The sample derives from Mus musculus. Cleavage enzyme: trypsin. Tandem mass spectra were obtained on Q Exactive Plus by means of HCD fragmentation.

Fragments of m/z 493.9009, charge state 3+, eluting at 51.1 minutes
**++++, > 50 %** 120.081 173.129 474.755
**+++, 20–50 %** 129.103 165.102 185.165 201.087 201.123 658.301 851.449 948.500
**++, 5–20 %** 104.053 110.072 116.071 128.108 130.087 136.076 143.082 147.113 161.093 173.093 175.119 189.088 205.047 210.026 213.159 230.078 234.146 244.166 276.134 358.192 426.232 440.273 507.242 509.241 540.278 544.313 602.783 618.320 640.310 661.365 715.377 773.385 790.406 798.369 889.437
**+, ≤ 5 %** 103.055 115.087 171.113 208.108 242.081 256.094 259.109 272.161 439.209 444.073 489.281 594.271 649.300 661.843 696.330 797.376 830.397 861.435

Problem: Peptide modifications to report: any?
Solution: No, nothing to report.

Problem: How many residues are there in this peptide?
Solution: It has 13 residues.

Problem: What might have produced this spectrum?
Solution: FQDNNAEGDRVSK
Estimated confidence: 99%
Could also be: none

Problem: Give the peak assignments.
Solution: 120.081: immonium F; 129.103: y1-H2O+; 130.087: y1-NH3+; 147.113: y1+; 234.146: y2+; 259.109: b2-NH3+; 276.134: b2+; 594.271: y11-NH3++; 602.783: y11++; 658.301: y12-NH3++; 661.365: y6+; 773.385: y7-NH3+; 790.406: y7+
Another precursor seems to contribute: TVAEMPPAQDHKR (3+, m/z 493.92): 175.119: y1+; 201.123: b2+; 272.161: b3+; 440.273: y3+; 851.449: y7+; 948.500: y8+